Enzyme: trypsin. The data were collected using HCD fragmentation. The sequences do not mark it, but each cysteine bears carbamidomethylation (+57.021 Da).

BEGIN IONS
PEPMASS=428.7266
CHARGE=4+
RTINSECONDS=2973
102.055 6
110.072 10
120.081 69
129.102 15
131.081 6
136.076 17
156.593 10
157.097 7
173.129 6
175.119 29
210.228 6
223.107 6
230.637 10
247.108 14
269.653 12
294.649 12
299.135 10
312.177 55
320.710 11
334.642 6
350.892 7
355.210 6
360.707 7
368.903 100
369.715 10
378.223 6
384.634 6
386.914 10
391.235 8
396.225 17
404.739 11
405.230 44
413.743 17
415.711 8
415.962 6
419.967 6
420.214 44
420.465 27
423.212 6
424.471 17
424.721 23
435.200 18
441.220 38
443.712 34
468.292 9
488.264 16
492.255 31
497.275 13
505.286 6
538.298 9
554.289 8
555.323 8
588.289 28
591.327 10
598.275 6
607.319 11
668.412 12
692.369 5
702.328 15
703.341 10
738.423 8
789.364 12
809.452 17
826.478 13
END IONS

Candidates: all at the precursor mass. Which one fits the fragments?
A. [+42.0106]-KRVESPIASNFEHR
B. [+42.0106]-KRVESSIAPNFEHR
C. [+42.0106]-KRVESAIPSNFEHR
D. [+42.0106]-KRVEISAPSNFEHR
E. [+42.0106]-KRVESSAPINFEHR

The peptide is [+42.0106]-KRVEISAPSNFEHR (D).

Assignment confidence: 99%
Marked peaks:
175.119	y1
312.177	y2
156.593	y2^2
441.220	y3
588.289	y4
294.649	y4^2
702.328	y5
789.364	y6
443.712	y7^2
555.323	b4
668.412	b5
378.223	b6^2
826.478	b7
413.743	b7^2
423.212	y3-H2O
435.200	y7-NH3^2
538.298	b4-NH3
269.653	b4-NH3^2
369.715	b6-NH3^2
809.452	b7-NH3
404.739	b7-H2O^2
405.230	b7-NH3^2
497.275	b9-NH3^2
554.289	b10-NH3^2
424.471	p-NH3^4
299.135	PSN internal
102.055	imm. E
110.072	imm. H
120.081	imm. F
424.721	p-NH3^4 isotope